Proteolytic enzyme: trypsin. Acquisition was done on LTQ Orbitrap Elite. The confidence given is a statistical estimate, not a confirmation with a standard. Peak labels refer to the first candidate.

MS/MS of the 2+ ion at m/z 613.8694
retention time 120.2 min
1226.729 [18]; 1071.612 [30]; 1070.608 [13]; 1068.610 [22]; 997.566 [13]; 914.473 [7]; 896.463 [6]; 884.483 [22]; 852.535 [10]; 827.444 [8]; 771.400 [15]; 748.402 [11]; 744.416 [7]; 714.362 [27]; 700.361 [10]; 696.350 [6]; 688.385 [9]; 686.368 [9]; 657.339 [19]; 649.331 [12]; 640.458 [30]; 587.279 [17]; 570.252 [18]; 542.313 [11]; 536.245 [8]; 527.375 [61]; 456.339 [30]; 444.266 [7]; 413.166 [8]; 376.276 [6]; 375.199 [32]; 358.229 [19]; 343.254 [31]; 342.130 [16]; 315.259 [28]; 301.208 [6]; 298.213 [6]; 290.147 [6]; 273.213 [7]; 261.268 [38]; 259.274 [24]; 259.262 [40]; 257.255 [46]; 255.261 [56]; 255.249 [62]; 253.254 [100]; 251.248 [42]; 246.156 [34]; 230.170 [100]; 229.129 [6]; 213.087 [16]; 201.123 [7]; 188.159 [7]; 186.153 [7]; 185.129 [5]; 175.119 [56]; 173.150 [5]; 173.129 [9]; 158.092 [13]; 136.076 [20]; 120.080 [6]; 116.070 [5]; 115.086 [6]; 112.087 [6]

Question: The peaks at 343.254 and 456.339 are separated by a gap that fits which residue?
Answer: The gap equals 113.085 and corresponds to leucine or isoleucine (L/I), which has a residue mass of 113.084.

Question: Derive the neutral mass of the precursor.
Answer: Result 1225.724 Da; calc: (m/z − 1.00728) × 2.

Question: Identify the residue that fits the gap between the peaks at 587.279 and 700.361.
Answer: Here the gap is 113.082, a match for leucine or isoleucine (L/I) with its residue mass of 113.084.

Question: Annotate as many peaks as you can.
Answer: 175.119 is y1; 246.156 is y2; 375.199 is y3; 587.279 is y5; 700.361 is y6; 771.400 is y7; 884.483 is y8; 343.254 is b1; 456.339 is b2; 527.375 is b3; 640.458 is b4; 852.535 is b6; 158.092 is y1-17; 229.129 is y2-17; 570.252 is y5-17; 315.259 is a1; 1226.729 is p; 298.213 is int. LAL; 342.130 is int. PDE; 413.166 is int. PDEA; 112.087 is immonium R-17; 230.170 is tag ion

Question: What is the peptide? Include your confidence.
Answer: (tmt)-ILALPDEAR (99%)